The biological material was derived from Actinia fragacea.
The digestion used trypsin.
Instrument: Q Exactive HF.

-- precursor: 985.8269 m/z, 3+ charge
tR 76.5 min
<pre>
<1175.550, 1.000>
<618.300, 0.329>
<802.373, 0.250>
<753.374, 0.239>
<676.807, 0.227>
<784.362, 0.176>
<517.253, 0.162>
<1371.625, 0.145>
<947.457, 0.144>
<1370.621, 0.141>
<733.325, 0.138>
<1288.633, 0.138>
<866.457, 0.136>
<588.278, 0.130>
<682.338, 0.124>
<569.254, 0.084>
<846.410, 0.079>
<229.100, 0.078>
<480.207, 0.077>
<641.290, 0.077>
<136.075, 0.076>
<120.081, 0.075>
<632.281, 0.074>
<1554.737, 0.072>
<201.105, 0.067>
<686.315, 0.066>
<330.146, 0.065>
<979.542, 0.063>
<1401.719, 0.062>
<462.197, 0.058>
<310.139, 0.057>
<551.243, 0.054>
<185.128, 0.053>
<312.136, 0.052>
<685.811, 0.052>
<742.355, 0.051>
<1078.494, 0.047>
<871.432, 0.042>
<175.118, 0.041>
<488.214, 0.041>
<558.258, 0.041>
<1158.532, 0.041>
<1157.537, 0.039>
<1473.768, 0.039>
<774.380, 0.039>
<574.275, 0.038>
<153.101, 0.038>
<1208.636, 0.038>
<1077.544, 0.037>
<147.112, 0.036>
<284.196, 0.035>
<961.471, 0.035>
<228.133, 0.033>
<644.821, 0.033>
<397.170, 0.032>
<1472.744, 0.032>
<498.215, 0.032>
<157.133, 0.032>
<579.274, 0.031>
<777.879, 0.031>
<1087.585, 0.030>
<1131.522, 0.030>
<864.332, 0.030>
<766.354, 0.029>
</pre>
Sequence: GLGMEGSGLPPDSTALAILPMTLDTPMNR - firm
PTMs: none
Calculated mass: 2954.4552 Da
Precursor mass error: +1.3 ppm
Explained intensity: 68%
Bonds covered: 15 of 28
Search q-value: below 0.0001
Measured neutral mass: 2954.459 Da
Annotation:
<pre>
<1175.550, 1.000> <y10>
<618.300, 0.329> <y5>
<802.373, 0.250> <b9>
<753.374, 0.239> <?>
<676.807, 0.227> <?>
<784.362, 0.176> <b9-18>
<517.253, 0.162> <y4>
<1371.625, 0.145> <b15+i>
<947.457, 0.144> <y8>
<1370.621, 0.141> <b15>
<733.325, 0.138> <y6>
<1288.633, 0.138> <y11>
<866.457, 0.136> <?>
<588.278, 0.130> <y10(2+)>
<682.338, 0.124> <?>
<569.254, 0.084> <int PPDSTA>
<846.410, 0.079> <y7>
<229.100, 0.078> <int PM>
<480.207, 0.077> <?>
<641.290, 0.077> <?>
<136.075, 0.076> <?>
<120.081, 0.075> <?>
<632.281, 0.074> <?>
<1554.737, 0.072> <b17>
<201.105, 0.067> <int PM-28>
<686.315, 0.066> <?>
<330.146, 0.065> <int PMT>
<979.542, 0.063> <?>
<1401.719, 0.062> <y12>
<462.197, 0.058> <?>
<310.139, 0.057> <int PPD>
<551.243, 0.054> <?>
<185.128, 0.053> <int AL>
<312.136, 0.052> <int PMT-18>
<685.811, 0.052> <?>
<742.355, 0.051> <?>
<1078.494, 0.047> <y9>
<871.432, 0.042> <?>
<175.118, 0.041> <y1>
<488.214, 0.041> <b5>
<558.258, 0.041> <int PMTLD>
<1158.532, 0.041> <y10-17>
<1157.537, 0.039> <y10-18>
<1473.768, 0.039> <?>
<774.380, 0.039> <a9>
<574.275, 0.038> <?>
<153.101, 0.038> <b2-18>
<1208.636, 0.038> <?>
<1077.544, 0.037> <y20(2+)>
<147.112, 0.036> <?>
<284.196, 0.035> <?>
<961.471, 0.035> <?>
<228.133, 0.033> <b3>
<644.821, 0.033> <y11(2+)>
<397.170, 0.032> <int PPDS>
<1472.744, 0.032> <y13>
<498.215, 0.032> <int PPDST>
<157.133, 0.032> <int AL-28>
<579.274, 0.031> <y10-18(2+)>
<777.879, 0.031> <?>
<1087.585, 0.030> <?>
<1131.522, 0.030> <?>
<864.332, 0.030> <?>
<766.354, 0.029> <?>
</pre>